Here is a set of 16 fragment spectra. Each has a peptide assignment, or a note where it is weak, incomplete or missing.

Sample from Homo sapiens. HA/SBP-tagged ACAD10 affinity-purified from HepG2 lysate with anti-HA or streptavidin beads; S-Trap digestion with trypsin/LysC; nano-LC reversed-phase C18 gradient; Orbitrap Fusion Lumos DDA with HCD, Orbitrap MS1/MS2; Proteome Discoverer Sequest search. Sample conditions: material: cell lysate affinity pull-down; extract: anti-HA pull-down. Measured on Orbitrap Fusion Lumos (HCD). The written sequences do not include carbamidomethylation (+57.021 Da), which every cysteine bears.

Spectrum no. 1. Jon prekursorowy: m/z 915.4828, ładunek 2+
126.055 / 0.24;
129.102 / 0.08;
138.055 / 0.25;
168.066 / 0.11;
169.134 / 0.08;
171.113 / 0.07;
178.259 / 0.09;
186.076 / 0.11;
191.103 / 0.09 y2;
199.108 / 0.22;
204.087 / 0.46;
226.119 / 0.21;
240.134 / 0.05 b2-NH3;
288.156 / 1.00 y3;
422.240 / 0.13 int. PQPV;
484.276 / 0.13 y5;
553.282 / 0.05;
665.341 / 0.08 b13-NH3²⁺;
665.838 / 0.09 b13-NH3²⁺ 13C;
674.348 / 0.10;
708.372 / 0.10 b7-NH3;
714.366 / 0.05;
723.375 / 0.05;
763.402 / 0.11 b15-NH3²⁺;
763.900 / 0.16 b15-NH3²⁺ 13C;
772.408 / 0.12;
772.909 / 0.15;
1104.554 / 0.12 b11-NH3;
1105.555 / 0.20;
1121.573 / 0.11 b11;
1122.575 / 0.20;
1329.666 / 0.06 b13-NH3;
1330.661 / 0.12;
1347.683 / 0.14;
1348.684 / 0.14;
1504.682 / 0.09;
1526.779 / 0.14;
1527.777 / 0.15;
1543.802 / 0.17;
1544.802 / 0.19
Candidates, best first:
1. QKGGKPEPPAMPQPVPTA - 90%

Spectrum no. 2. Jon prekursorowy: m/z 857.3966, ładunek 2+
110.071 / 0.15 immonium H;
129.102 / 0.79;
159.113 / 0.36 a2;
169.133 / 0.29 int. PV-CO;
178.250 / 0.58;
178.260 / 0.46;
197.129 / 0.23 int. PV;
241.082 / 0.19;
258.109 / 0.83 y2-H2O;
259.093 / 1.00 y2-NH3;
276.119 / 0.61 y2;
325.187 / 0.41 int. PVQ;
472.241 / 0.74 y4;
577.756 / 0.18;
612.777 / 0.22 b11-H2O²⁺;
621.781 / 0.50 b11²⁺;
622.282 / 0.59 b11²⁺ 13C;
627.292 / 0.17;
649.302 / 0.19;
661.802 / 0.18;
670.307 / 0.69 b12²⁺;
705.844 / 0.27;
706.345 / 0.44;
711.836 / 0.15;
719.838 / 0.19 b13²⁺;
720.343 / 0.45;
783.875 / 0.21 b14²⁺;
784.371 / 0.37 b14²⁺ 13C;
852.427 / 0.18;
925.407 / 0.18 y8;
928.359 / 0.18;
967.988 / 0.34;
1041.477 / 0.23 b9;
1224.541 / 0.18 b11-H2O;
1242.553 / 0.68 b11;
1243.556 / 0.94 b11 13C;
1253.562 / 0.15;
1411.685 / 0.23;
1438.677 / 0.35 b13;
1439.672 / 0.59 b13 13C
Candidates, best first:
1. SVKCSVQHDSNPVQE - 90%

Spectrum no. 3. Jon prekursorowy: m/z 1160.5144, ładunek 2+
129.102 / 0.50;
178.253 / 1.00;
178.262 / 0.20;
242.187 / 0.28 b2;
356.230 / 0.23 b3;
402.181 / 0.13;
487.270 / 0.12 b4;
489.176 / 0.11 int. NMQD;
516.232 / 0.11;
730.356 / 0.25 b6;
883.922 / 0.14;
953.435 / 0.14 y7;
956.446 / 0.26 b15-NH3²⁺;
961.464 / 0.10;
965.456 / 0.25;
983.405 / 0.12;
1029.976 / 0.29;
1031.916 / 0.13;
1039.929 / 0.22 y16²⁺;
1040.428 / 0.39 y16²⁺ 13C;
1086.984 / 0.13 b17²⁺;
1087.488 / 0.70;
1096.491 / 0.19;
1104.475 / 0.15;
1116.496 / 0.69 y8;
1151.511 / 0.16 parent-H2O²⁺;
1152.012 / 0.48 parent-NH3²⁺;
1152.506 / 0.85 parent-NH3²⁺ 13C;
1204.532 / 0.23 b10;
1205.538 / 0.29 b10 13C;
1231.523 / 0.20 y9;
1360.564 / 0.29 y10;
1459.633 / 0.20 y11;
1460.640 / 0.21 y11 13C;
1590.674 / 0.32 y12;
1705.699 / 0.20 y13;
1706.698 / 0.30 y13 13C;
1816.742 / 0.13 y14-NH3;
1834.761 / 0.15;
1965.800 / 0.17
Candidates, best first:
1. LKNMQDMVEDYRNKYEDE - 99%

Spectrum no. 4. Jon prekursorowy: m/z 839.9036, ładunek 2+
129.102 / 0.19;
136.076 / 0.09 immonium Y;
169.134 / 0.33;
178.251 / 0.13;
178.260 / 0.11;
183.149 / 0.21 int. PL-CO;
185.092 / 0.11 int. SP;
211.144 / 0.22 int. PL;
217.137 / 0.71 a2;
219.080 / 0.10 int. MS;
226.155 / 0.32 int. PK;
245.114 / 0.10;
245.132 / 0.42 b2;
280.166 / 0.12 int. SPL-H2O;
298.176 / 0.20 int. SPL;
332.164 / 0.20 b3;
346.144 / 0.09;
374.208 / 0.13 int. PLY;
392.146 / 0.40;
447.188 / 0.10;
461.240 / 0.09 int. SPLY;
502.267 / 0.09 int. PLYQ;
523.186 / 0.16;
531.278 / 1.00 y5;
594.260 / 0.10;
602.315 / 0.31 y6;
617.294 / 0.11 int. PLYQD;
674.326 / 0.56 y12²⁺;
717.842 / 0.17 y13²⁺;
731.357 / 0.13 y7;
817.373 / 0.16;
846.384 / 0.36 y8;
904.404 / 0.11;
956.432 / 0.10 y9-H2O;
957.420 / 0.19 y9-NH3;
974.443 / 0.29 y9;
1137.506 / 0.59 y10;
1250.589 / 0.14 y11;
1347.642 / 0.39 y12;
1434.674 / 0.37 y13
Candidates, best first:
1. IMSPLYQDEAPKGTE - 99%

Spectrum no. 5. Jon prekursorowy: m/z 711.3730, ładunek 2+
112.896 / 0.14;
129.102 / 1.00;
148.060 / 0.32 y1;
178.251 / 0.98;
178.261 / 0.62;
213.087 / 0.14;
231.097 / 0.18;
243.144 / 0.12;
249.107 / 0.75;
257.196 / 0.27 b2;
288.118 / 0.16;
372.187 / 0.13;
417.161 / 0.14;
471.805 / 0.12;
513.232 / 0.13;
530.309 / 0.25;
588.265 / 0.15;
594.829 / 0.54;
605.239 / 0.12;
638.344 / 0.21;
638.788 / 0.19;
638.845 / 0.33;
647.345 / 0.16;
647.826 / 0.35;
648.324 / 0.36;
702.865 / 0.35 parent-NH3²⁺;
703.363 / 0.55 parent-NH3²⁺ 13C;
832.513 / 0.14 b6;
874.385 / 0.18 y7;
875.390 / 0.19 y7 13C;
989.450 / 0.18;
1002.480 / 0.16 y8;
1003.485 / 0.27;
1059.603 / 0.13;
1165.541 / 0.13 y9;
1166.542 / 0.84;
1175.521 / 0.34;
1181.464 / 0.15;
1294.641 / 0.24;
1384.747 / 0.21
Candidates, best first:
1. KKYKRQPEESE - 90%

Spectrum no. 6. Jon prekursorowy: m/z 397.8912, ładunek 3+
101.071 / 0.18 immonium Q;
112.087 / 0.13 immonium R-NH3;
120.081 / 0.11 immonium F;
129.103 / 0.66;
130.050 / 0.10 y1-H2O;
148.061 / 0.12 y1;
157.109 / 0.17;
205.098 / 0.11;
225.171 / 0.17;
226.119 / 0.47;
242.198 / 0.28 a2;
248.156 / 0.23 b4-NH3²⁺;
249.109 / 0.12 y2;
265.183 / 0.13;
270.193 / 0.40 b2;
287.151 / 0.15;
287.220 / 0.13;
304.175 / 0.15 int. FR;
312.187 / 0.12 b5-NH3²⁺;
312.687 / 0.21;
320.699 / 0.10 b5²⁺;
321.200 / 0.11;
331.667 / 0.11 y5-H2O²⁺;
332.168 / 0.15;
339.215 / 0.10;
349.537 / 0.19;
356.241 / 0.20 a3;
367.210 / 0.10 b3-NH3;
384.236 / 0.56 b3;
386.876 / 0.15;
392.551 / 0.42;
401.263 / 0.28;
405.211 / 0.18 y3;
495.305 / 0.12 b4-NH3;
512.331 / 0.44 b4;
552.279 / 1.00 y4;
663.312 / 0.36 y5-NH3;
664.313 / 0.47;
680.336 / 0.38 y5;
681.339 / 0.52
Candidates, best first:
1. RLNKQFRTE - 99%

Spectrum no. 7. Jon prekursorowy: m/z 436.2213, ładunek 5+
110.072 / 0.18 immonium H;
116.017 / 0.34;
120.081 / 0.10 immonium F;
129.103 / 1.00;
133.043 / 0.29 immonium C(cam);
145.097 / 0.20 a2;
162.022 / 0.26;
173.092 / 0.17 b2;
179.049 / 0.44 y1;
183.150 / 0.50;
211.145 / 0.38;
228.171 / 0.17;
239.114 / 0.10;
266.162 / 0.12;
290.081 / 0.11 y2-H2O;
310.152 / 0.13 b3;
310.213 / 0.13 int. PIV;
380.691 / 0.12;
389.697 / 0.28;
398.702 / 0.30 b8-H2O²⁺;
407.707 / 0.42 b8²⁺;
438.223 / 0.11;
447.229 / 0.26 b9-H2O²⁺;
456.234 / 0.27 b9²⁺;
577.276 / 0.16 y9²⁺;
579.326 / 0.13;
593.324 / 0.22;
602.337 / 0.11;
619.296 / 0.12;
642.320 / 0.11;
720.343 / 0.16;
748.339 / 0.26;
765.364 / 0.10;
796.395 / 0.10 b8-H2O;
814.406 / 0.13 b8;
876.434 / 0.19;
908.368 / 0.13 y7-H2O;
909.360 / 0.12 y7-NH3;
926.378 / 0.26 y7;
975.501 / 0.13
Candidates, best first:
1. ATHKTSTSPIVKSFNRNEC - 90%

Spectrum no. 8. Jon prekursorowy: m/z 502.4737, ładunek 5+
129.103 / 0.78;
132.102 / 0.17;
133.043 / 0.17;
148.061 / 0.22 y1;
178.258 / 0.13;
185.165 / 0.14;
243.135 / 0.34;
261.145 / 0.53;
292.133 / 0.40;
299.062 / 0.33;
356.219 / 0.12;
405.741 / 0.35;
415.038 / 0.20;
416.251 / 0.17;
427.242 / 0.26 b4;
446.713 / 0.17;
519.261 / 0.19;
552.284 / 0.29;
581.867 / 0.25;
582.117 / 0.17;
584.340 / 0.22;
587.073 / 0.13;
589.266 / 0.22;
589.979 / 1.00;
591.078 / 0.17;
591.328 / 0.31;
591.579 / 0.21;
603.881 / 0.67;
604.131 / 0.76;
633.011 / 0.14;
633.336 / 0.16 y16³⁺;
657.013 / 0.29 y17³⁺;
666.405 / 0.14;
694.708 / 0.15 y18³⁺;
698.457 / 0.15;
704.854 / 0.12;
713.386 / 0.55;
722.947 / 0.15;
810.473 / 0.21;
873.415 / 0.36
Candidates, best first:
1. RAAQLAIRVTNPNARLRSEENE - 60%
2. another sequence or form - 40%

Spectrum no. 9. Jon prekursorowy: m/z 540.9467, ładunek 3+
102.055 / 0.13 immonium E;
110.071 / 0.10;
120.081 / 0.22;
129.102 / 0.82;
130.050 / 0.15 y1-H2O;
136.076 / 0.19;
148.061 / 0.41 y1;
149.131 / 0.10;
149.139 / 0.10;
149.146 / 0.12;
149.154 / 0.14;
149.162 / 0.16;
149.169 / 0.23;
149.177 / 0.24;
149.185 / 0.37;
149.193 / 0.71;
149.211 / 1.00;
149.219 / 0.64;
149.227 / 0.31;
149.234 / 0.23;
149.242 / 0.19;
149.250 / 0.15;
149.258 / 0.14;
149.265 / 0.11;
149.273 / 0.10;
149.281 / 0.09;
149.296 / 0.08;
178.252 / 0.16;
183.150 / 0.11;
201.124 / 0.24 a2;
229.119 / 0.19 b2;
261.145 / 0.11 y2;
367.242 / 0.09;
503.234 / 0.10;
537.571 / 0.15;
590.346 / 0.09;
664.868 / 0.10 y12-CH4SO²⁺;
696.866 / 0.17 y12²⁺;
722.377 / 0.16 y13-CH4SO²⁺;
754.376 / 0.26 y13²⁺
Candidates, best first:
1. IDLDSM[+15.9949]RNLKASLE - 90%

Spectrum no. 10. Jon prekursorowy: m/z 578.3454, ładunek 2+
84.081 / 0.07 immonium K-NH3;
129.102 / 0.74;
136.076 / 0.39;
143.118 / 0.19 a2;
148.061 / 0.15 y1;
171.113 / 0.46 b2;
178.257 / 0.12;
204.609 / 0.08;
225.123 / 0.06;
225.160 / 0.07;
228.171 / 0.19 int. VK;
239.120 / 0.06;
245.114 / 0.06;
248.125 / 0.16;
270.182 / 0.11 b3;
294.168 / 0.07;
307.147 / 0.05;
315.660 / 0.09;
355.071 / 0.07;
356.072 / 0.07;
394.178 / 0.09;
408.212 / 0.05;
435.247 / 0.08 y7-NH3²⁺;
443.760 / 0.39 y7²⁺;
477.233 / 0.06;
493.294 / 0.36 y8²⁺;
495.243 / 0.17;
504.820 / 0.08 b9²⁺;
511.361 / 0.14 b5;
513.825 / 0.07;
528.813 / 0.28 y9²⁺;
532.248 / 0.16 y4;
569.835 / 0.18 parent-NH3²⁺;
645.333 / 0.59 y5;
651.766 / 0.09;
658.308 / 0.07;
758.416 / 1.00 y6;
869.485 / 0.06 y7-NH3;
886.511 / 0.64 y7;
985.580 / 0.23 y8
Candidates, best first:
1. VAVKIIRNNE - 99%

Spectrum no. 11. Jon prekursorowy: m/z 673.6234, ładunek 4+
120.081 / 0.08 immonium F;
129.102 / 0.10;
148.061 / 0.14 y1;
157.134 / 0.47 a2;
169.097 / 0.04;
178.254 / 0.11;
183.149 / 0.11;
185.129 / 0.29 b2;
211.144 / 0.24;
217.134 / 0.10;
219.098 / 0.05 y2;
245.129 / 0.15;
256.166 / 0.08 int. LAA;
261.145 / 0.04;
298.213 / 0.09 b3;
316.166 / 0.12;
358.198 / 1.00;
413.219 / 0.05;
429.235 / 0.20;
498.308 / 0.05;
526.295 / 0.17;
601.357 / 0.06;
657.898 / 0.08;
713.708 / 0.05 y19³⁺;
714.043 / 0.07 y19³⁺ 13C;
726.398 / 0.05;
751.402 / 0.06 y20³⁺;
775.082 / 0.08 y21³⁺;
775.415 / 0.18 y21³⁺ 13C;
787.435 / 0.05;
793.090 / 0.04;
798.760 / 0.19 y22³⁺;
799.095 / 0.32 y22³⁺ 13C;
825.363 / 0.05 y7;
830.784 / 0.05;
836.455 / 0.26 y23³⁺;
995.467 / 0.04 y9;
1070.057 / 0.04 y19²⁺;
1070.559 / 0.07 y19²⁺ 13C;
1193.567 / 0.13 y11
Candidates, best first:
1. ALLAALGYKNVKKQPTGLSKEDFAE - 90%

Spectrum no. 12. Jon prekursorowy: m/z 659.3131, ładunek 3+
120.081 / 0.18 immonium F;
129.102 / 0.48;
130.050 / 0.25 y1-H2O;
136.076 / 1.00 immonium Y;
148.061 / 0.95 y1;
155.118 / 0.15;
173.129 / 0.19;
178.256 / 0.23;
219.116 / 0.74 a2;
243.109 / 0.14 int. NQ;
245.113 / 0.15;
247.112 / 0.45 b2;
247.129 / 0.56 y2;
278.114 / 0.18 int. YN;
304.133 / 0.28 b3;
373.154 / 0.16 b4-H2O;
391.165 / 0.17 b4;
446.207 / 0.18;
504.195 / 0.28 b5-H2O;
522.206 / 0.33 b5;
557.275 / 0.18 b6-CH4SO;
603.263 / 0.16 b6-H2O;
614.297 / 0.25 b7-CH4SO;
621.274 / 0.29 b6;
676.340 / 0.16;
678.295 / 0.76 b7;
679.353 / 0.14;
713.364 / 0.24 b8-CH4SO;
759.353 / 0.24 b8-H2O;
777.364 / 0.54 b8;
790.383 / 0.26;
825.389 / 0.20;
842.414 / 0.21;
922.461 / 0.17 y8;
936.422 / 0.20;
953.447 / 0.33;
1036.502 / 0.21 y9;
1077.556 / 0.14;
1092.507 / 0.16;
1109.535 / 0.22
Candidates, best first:
1. M[+15.9949]VGSMVGVYNGKTFNQVE - 99%

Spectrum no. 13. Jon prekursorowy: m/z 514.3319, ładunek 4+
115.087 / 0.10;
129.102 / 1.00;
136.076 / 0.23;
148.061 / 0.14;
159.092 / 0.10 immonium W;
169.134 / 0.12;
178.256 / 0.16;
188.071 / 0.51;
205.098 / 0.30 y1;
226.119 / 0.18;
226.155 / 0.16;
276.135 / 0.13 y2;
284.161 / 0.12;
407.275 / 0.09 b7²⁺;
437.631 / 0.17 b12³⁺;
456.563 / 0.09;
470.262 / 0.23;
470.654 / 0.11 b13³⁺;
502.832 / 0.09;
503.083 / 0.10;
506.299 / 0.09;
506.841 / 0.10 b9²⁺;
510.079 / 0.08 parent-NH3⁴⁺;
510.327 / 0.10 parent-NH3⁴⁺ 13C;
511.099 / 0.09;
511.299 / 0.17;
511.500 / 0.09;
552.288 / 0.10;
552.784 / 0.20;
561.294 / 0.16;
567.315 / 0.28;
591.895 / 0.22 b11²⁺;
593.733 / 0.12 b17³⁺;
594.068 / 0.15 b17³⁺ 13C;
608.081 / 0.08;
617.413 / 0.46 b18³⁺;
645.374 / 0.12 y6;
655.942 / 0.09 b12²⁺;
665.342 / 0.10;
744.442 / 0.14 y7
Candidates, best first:
1. KRKGKSKAKAVKVAKGLAW - 90%

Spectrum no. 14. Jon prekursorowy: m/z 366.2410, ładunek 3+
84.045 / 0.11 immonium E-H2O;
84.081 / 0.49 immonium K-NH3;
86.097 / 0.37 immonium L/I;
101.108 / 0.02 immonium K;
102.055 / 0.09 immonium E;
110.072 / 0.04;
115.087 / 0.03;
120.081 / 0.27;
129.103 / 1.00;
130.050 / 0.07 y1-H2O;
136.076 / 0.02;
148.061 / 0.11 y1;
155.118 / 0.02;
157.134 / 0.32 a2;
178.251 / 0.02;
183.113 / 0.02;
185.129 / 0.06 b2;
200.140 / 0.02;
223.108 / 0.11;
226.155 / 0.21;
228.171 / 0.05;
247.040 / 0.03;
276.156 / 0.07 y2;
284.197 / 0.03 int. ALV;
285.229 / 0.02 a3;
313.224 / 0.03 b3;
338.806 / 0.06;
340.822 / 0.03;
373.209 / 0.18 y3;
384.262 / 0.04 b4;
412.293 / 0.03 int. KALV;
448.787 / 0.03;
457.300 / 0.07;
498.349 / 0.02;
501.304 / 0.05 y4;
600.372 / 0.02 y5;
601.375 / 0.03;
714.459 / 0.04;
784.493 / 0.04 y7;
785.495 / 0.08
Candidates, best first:
1. AIKALVKPKE - 99%

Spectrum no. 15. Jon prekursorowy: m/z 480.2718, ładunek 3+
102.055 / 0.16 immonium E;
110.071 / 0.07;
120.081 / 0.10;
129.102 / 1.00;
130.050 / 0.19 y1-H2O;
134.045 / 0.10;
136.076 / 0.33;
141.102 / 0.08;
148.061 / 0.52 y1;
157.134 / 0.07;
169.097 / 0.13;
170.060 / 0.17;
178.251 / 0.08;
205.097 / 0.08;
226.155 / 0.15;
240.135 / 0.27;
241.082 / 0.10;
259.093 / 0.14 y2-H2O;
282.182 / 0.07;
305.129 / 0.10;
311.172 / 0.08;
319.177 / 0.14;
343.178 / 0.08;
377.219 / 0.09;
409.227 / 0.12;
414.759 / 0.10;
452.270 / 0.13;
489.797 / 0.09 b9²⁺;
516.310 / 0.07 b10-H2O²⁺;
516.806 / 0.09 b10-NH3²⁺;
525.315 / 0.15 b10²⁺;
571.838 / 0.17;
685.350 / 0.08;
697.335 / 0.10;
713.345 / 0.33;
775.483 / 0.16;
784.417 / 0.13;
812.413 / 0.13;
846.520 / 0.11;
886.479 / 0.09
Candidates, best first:
1. QLRKVNPAAALEE - 90%

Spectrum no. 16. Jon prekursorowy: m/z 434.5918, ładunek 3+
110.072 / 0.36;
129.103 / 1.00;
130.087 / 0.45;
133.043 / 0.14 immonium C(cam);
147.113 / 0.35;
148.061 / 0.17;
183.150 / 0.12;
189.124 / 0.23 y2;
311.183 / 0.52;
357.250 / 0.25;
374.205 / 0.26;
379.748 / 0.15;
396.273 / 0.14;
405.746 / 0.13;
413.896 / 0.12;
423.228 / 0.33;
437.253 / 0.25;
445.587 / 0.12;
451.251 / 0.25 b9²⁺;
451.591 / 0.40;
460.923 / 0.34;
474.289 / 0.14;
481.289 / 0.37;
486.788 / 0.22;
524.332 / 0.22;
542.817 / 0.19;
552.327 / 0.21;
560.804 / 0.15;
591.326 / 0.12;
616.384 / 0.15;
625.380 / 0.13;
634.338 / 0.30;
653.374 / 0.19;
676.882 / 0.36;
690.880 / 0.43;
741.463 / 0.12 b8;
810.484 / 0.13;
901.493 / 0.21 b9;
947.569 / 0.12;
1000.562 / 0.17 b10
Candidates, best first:
1. KIKSVGGACVLVA - 90%